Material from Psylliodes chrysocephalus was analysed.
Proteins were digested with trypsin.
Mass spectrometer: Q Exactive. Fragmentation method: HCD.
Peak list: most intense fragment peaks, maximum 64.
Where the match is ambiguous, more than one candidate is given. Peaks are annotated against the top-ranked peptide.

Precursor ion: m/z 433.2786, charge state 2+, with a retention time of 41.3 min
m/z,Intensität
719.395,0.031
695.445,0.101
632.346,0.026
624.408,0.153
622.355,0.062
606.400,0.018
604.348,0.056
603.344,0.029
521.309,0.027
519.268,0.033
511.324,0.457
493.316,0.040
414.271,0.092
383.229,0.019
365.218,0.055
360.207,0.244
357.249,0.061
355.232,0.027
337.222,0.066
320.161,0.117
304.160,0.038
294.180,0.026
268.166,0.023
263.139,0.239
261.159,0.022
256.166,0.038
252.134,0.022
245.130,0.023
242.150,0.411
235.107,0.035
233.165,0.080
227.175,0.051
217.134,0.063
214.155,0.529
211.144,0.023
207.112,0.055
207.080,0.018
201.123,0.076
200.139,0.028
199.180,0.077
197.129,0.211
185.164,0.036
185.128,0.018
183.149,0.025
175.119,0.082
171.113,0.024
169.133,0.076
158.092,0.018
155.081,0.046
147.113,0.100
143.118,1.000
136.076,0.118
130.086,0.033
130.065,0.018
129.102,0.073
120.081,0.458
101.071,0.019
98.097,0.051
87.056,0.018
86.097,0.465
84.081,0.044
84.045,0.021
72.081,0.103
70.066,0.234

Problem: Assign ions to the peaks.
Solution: 143.118 is a1; 214.155 is a2; 86.097 is Imm-L/I; 511.324 is y5; 242.150 is b2; 70.066 is Imm-P; 624.408 is y6; 695.445 is y7; 147.113 is y1; 414.271 is y4; 129.102 is y1-18; 337.222 is b3-18; 357.249 is y3; 365.218 is LPGP internal; 155.081 is PG internal; 84.081 is Imm-K-17; 256.166 is y5(2+); 130.086 is y1-17; 355.232 is b3; 183.149 is LP-28 internal; 171.113 is b1; 211.144 is LP internal; 268.166 is LPG internal; 252.134 is PGP internal; 185.128 is AL internal

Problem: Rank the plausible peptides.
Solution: {"(+57.02)-LALPGPLK": "85%", "none of these": "15%"}

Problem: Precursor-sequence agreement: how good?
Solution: Theoretical m/z = 433.2789, thus error = -0.7 ppm.